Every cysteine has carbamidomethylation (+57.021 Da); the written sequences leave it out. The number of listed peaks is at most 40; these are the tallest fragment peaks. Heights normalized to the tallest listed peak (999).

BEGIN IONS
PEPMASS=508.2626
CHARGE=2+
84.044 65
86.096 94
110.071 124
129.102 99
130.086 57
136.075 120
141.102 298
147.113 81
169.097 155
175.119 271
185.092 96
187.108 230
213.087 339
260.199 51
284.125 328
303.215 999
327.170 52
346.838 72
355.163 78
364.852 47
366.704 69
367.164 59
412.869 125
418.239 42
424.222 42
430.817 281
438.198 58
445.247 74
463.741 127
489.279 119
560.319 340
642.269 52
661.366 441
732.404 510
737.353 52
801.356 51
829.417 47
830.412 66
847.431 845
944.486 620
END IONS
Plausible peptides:
#1 APDATAADKR, probability 99%
Modifications: none | Intensity explained: 77% | Source protein: AF4/FMR2 family member 4 (AFF4, Q9UHB7) | Location: 988-997 | Taxon: Homo sapiens | Residues whose order the peaks leave open: none
Fragment assignments:
a_2: 141.102
b_2: 169.097
y_1: 175.119
internal-PD-CO: 185.092
internal-PD: 213.087
b_3: 284.125
y_2: 303.215
a_4: 327.170
b_4: 355.163
y_7^2+: 366.704
y_3: 418.239
y_8^2+: 424.222
b_5-H2O: 438.198
y_9-H2O^2+: 463.741
y_4: 489.279
y_5: 560.319
y_6: 661.366
y_7: 732.404
y_8-H2O: 829.417
y_8-NH3: 830.412
y_8: 847.431
y_9: 944.486

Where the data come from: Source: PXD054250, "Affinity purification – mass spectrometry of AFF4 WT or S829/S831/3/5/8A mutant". Sampled organism(s): Homo sapiens. Sample conditions: strain: HEK293T; material: cells; treatment: insulin; dose: 100 nM; time: 30 min; extract: anti-FLAG immunoprecipitation. Peptides were produced with trypsin as the protease. The data come from Orbitrap Fusion Lumos. The software merged each recognised isotope cluster into one peak at charge 1.